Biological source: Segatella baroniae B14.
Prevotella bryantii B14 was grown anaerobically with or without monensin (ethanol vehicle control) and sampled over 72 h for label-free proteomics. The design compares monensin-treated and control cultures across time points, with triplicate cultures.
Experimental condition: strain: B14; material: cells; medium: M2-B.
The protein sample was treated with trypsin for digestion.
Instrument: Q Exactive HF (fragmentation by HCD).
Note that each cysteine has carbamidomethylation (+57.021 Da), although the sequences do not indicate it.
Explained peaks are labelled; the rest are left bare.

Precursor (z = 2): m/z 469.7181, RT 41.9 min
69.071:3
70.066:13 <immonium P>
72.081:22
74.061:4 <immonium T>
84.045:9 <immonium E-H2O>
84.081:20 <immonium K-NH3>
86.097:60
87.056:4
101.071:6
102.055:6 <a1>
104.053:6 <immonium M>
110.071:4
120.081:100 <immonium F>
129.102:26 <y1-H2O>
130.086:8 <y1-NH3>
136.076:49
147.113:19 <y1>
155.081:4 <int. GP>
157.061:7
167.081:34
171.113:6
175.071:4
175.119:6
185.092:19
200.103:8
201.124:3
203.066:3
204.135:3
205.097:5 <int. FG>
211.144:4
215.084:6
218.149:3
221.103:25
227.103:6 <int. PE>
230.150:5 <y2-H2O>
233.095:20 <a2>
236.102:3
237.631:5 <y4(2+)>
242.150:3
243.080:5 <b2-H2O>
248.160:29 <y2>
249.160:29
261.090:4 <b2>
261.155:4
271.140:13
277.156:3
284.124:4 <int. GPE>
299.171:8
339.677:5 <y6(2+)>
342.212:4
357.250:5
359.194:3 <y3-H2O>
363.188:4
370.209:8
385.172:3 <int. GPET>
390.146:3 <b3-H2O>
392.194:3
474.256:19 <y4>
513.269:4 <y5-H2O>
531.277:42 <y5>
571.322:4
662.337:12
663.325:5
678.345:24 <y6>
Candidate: EMFGPETK
Reliability: 0.99
Mods: none
Monoisotopic mass: 937.4215 Da
Precursor mass error: +0.1 ppm
Matched intensity: 51%
Bonds covered: 5 of 7
Source protein: Phenylalanine--tRNA ligase alpha subunit (pheS, D8DZF9)
Organism: Segatella baroniae